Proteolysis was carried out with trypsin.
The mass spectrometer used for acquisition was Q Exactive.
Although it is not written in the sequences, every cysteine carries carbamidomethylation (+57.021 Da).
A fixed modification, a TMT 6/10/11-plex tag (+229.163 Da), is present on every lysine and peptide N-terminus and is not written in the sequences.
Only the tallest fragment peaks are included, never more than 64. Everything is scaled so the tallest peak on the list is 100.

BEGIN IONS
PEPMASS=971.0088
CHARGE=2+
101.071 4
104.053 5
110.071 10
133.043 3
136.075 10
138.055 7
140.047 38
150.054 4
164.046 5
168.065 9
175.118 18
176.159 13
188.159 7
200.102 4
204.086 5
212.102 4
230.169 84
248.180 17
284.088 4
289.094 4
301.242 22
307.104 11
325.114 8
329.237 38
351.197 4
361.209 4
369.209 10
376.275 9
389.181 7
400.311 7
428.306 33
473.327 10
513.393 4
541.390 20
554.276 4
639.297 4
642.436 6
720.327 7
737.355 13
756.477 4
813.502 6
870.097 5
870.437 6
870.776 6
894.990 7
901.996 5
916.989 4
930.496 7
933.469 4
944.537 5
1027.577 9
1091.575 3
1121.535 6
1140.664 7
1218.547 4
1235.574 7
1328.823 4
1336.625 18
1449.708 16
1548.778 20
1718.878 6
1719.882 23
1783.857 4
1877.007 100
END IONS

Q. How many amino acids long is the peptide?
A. Its length is 15 residues.

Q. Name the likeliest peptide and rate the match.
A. VVITNGMM[+15.9949]IPNYSTR
Reliability: probable
Could also be: VVITNGM[+15.9949]MIPNYSTR [outside chance]
The fragments leave the site open.

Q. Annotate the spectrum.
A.
175.12	y1
737.36	y6
329.24	b1
428.31	b2
541.39	b3
642.44	b4
756.48	b5
813.50	b6
944.54	b7
1091.58	b8
720.33	y6-17
1121.54	y10-64
1235.57	y11-64
1336.63	y12-64
1449.71	y13-64
1548.78	y14-64
1027.58	b8-64
1140.66	b9-64
301.24	a1
400.31	a2
513.39	a3
104.05	imm(M)
136.08	imm(Y)
230.17	intact tag